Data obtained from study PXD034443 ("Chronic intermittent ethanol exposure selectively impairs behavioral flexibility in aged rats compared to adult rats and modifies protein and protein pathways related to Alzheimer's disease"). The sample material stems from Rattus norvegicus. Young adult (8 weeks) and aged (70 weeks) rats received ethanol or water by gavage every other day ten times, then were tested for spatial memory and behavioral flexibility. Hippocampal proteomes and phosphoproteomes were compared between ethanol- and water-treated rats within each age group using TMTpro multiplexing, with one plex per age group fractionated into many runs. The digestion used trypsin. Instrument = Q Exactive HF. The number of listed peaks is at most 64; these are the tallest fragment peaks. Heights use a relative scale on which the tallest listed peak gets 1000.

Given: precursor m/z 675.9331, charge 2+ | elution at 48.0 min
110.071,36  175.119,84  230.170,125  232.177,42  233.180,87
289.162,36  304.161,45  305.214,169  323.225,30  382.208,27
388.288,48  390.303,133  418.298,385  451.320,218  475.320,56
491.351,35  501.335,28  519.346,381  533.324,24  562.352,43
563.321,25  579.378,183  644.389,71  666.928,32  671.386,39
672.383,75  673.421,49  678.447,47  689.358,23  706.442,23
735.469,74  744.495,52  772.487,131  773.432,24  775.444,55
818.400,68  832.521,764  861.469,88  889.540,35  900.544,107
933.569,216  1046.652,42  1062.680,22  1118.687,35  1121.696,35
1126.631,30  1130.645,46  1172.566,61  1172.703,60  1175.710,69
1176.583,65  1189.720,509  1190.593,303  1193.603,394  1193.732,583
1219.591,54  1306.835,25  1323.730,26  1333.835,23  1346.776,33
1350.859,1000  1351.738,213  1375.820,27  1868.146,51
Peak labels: {"y1 +K(+304.21)": 451.320, "y2 +Q": 579.378, "y3 +V": 678.447, "y4 +G": 735.469, "y5 +P": 832.521, "y6 +T": 933.569, "b1 +(+304.21)-L": 418.298, "b2 +T": 519.346, "b4 +PG": 673.421, "b5 +V": 772.487, "b6 +Q": 900.544, "y2-NH3": 562.352, "b2-H2O": 501.335, "a1": 390.303, "a2": 491.351, "a5": 744.495, "precursor-H2O^2": 666.928, "precursor": 1350.859, "int(PGVQ)": 382.208, "intact tag": 305.214}
Sequence: (+304.21)-LTPGVQK(+304.21), firm
Theoretical neutral mass: 1349.8528 Da; Intensity explained: 51%; Bond coverage: 6 of 6; Neutral mass: 1349.852 Da